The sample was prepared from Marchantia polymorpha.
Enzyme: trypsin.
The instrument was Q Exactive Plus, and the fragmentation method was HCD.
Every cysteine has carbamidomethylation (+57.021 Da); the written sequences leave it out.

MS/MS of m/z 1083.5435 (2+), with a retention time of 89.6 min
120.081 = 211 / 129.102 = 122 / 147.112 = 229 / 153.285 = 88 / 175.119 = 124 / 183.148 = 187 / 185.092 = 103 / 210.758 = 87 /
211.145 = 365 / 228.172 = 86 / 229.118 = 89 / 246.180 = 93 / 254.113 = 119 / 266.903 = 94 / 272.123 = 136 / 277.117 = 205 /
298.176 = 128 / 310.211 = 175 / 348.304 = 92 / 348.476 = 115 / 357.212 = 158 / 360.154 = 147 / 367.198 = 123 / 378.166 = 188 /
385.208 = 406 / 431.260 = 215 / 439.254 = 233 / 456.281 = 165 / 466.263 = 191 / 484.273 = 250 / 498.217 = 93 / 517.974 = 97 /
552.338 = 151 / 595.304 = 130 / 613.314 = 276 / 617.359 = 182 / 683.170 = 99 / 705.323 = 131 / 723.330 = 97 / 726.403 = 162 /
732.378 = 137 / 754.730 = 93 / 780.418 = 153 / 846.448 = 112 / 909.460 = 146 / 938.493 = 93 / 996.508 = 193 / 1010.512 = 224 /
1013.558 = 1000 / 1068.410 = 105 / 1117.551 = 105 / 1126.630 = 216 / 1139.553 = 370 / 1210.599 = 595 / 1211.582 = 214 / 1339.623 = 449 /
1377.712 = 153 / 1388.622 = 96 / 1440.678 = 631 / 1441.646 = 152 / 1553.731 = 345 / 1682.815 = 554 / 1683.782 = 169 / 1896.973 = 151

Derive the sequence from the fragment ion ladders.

Precursor m/z 1083.5435, charge 2+, neutral mass 2165.072 Da.

The y ladder begins at 19.018 (water plus a proton) and is read from the C-terminus:
y1 147.112: +128.094 = K
y2 246.180: +99.068 = V
y4 431.260: +185.080 = a gap that may be A + N, or G + Q (this step gives no order)
y 617.359: +186.099 = a gap that may be W, or S + V (this step gives no order)
y 780.418: +163.059 = Y
y 909.460: +129.042 = E
y 1010.512: +101.052 = T
y 1139.553: +129.041 = E
y 1210.599: +71.046 = A
y 1339.623: +129.024 = E
y 1440.678: +101.055 = T
y 1682.815: +242.137 = a gap that may be E + L/I, or K + N (this step gives no order)
Last y ion to whole peptide (MH+): 483.26 = a stretch that the mass alone does not identify

From a start of one proton (1.007), the b ions read from the N-terminal end:
b 272.123: +271.116 = a gap that may be D + R (this step gives no order)
b 385.208: +113.085 = L/I
b 484.273: +99.065 = V
b 613.314: +129.041 = E
b 726.403: +113.089 = L/I

Putting the steps together: [gap 271.116]LVELTEAETEY[gap 186.099][gap 185.080]VK. This is not a full sequence. Read L as L or I.

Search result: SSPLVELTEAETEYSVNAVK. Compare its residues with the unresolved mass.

The gap of 271.116 is SSP, calculated 271.117.
The gap of 186.099 is SV, calculated 186.100.
The gap of 185.080 is NA, calculated 185.080.
Total: 2165.074 Da calculated, 2165.072 Da from the precursor.

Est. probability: 99%
What each peak is:
| m/z | ion |
|---|---|
| 147.112 | y1 |
| 246.180 | y2 |
| 431.260 | y4 |
| 617.359 | y6 |
| 780.418 | y7 |
| 909.460 | y8 |
| 1010.512 | y9 |
| 1139.553 | y10 |
| 1210.599 | y11 |
| 1339.623 | y12 |
| 1440.678 | y13 |
| 1682.815 | y15 |
| 996.508 | y18(2+) |
| 272.123 | b3 |
| 385.208 | b4 |
| 484.273 | b5 |
| 613.314 | b6 |
| 726.403 | b7 |
| 129.102 | y1-18 |
| 228.172 | y2-18 |
| 254.113 | b3-18 |
| 367.198 | b4-18 |
| 466.263 | b5-18 |
| 595.304 | b6-18 |
| 357.212 | a4 |
| 456.281 | a5 |
| 183.148 | internal PL-28 |
| 185.092 | internal SP |
| 211.145 | internal PL |
| 229.118 | internal VE |
| 298.176 | internal SPL |
| 310.211 | internal PLV |
| 439.254 | internal PLVE |
| 552.338 | internal PLVEL |